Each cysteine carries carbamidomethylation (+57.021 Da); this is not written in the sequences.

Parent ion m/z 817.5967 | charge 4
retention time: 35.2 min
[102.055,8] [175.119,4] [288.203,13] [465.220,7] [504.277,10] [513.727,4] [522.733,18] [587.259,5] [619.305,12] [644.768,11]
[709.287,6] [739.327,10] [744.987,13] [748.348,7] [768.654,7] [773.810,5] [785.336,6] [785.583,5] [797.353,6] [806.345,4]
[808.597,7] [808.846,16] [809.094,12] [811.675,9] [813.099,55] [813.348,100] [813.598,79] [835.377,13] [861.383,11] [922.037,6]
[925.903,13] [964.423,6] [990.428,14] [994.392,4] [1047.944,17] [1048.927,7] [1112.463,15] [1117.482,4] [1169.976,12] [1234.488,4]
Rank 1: EERKQEEDEDEEQQRESEESEDSELR
Certainty: 99%
Mods: none | Molecular formula: C126H199N39O63 | Calculated monoisotopic mass: 3266.3567 Da | Mass error: +0.3 ppm | Share of listed intensity explained: 87% | Bond coverage: 16 of 25 | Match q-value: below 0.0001 | Precursor neutral mass: 3266.358 Da | Order not shown by the fragments: E2-E6, Q14-E18, S23-E24
Matched peaks: 102.055: a1 | 175.119: y1 | 288.203: y2 | 465.220: b7++ | 504.277: y4 | 513.727: b8-H2O++ | 522.733: b8++ | 587.259: b9++ | 619.305: y5 | 644.768: b10++ | 709.287: b11++ | 748.348: y6 | 768.654: b18+++ | 773.810: b12++ | 785.336: y25++++ | 785.583: y25++++ isotope | 797.353: y13++ | 811.675: b19+++ | 813.099: p-H2O++++ | 813.348: p-H2O++++ isotope | 813.598: p-H2O++++ 2nd isotope | 835.377: y7 | 861.383: y14++ | 922.037: b22+++ | 925.903: y15++ | 964.423: y8 | 990.428: y16++ | 1047.944: y17++ | 1112.463: y18++ | 1169.976: y19++ | 1234.488: y20++

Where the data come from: Sample details: material: tempeh; extract: SDS lysate, S-Trap tryptic peptides. Proteolytic enzyme: trypsin. Mass spectrometer: Orbitrap Exploris 480. Fragmentation method: HCD.